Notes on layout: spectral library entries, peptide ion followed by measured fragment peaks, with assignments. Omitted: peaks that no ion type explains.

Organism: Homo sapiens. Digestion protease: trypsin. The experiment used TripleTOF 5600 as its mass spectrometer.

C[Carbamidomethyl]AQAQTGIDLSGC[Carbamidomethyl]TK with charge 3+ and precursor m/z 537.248
1. 86.0965 -> 30 Imm-L/I
2. 360.1381 -> 16 b3
3. 431.1730 -> 34 b4
4. 465.2213 -> 31 y4
5. 552.2473 -> 100 y5
6. 665.3307 -> 43 y6
7. 699.2919 -> 15 b7-18
8. 700.2666 -> 15 b7-17
9. 717.2955 -> 42 b7
10. 780.3528 -> 34 y7
Confidence: 99%

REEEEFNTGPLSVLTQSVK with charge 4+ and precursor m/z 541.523
1. 286.1478 -> 10 b2
2. 387.1913 -> 11 a3
3. 415.1903 -> 13 b3
4. 461.2634 -> 19 y4
5. 544.3029 -> 11 y5-18
6. 562.3179 -> 100 y5
7. 645.2858 -> 22 a5
8. 673.2772 -> 94 b5
9. 675.4114 -> 65 y6
10. 774.4736 -> 27 y7
11. 820.3569 -> 24 b6
12. 861.5046 -> 42 y8
13. 934.3987 -> 13 b7
14. 1074.4474 -> 15 b9-18
15. 1075.4199 -> 15 b9-17
16. 1092.4644 -> 44 b9
17. 1372.6232 -> 10 b12-17
Confidence: 99%

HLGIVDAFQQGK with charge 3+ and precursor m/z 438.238
1. 223.1550 -> 12 a2
2. 251.1518 -> 32 b2
3. 260.6685 -> 7 b5^2
4. 290.1657 -> 14 b3-18
5. 304.1652 -> 12 y5^2
6. 308.1718 -> 25 b3
7. 315.1672 -> 22 y3-17
8. 332.1896 -> 16 y3
9. 393.2618 -> 18 a4
10. 421.2521 -> 100 b4
11. 443.2202 -> 29 y4-17
12. 460.2562 -> 64 y4
13. 520.3267 -> 37 b5
14. 555.2831 -> 7 b10^2
15. 590.2953 -> 10 y5-17
16. 607.3188 -> 66 y5
17. 617.3420 -> 10 b6-18
18. 635.3609 -> 59 b6
19. 678.3479 -> 44 y6
20. 688.3740 -> 13 b7-18
21. 706.3828 -> 50 b7
22. 775.3586 -> 14 y7-18
23. 793.3842 -> 41 y7
24. 853.4592 -> 6 b8
Confidence: 99%